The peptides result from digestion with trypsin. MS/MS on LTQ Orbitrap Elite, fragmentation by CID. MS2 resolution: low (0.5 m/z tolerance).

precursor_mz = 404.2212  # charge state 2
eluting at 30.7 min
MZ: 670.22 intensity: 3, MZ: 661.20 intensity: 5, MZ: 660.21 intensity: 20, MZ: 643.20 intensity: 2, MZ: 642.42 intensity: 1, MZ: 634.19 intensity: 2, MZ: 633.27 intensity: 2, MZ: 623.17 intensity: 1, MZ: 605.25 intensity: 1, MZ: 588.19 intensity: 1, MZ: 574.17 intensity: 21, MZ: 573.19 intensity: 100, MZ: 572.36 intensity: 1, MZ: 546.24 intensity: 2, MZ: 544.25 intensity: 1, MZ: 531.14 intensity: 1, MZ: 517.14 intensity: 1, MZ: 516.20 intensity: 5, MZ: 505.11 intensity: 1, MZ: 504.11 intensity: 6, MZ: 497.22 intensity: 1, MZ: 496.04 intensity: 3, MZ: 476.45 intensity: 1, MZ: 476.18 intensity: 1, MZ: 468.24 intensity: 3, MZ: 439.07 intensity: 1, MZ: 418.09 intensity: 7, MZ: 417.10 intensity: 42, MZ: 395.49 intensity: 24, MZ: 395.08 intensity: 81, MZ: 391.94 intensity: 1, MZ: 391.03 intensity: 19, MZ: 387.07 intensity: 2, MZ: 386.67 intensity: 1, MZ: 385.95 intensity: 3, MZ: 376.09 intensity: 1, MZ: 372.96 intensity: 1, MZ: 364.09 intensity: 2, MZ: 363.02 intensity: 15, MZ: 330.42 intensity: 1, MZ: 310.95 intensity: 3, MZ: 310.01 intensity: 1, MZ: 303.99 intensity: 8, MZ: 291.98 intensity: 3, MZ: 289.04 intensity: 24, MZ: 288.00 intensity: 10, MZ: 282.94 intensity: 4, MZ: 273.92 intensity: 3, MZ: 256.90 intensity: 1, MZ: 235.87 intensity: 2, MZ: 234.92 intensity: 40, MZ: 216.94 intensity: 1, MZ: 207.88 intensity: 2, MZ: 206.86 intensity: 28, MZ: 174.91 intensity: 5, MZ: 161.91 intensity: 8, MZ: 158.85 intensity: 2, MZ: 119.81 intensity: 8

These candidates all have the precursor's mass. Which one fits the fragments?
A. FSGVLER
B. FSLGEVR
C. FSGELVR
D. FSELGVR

A, sequence FSGVLER.

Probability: 0.99
Assigned peaks: 174.91 = y1, 206.86 = a2, 234.92 = b2, 273.92 = b3-H2O, 291.98 = b3, 303.99 = y2, 363.02 = a4, 391.03 = b4, 391.94 = b4 isotope, 395.08 = p-H2O²⁺, 417.10 = y3, 418.09 = y3 isotope, 504.11 = b5, 505.11 = b5 isotope, 516.20 = y4, 517.14 = y4 isotope, 573.19 = y5, 574.17 = y5 isotope, 633.27 = b6, 660.21 = y6, 661.20 = y6 isotope